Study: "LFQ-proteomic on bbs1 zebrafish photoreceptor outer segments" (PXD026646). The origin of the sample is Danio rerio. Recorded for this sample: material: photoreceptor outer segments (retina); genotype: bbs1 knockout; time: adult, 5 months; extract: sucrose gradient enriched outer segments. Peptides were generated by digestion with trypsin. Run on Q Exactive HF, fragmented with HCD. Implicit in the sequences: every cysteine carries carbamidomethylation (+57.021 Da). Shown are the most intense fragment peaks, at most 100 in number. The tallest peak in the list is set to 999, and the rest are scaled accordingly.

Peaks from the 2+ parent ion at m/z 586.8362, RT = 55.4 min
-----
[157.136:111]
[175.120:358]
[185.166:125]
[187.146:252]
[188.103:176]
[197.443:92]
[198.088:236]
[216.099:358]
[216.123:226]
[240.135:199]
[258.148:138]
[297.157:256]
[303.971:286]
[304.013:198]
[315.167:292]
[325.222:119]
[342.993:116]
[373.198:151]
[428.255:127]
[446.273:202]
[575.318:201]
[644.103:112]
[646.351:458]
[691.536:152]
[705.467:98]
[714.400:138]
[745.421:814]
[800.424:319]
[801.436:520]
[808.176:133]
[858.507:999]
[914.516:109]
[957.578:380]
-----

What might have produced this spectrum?
NTVIVAESLAR
Assignment confidence: very high, 99%

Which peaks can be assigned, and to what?
| m/z | ion |
|---|---|
| 175.120 | y1 |
| 188.103 | a2 |
| 198.088 | b2-H2O |
| 216.099 | b2 |
| 297.157 | b3-H2O |
| 315.167 | b3 |
| 428.255 | b4 |
| 446.273 | y4 |
| 575.318 | y5 |
| 646.351 | y6 |
| 745.421 | y7 |
| 858.507 | y8 |
| 957.578 | y9 |

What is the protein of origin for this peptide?
Nicalin (zgc:109965, Q4V9P4), residues 400 to 410.

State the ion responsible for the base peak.
The peak at m/z 858.507 is y8: the last 8 residues (IVAESLAR), charge 1+.